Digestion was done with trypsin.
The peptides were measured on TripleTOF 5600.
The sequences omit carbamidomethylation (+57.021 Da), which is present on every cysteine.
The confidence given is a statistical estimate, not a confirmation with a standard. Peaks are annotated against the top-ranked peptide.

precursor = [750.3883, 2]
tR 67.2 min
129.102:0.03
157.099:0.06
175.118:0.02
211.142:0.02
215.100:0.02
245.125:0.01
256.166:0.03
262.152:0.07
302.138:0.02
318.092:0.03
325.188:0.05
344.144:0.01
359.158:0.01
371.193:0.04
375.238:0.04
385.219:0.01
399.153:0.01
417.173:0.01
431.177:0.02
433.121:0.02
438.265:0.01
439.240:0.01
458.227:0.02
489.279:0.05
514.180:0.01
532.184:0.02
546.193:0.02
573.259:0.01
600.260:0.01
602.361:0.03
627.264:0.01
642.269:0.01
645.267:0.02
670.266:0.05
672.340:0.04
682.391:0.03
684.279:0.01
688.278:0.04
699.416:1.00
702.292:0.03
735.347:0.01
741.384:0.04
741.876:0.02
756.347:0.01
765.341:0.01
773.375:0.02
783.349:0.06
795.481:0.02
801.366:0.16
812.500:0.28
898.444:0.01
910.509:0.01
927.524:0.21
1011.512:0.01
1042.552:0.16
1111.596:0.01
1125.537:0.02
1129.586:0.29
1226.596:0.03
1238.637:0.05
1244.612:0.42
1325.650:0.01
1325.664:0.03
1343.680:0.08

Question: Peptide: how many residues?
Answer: The peptide is 14 residues long.

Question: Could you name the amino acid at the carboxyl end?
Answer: It is arginine (R).

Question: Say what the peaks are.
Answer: {"a(2)": 129.102, "b(2)": 157.099, "y(1)": 175.118, "y(2)-NH3": 245.125, "b(3)": 256.166, "y(2)": 262.152, "internal-DSD": 318.092, "internal-PLN": 325.188, "internal-DDL": 344.144, "b(4)": 371.193, "y(3)": 375.238, "internal-SDDL": 431.177, "internal-DSDD": 433.121, "b(5)": 458.227, "y(4)": 489.279, "b(6)": 573.259, "y(5)": 602.361, "b(7)-H2O": 670.266, "y(12)^2+": 672.340, "y(6)-NH3": 682.391, "b(7)": 688.278, "y(6)": 699.416, "precursor-H2O^2+": 741.384, "precursor-NH3^2+": 741.876, "b(8)-H2O": 783.349, "y(7)-NH3": 795.481, "b(8)": 801.366, "y(7)": 812.500, "y(8)-NH3": 910.509, "y(8)": 927.524, "b(10)": 1011.512, "y(9)": 1042.552, "y(10)-H2O": 1111.596, "b(11)": 1125.537, "y(10)": 1129.586, "y(11)-H2O": 1226.596, "b(12)": 1238.637, "y(11)": 1244.612, "b(13)": 1325.664, "y(12)": 1343.680}

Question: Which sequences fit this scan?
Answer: GVVDSDDLPLNISR (0.99)

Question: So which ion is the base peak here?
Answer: The ion observed at m/z 699.416 is y(6). It represents the last 6 residues (PLNISR), charge 1+.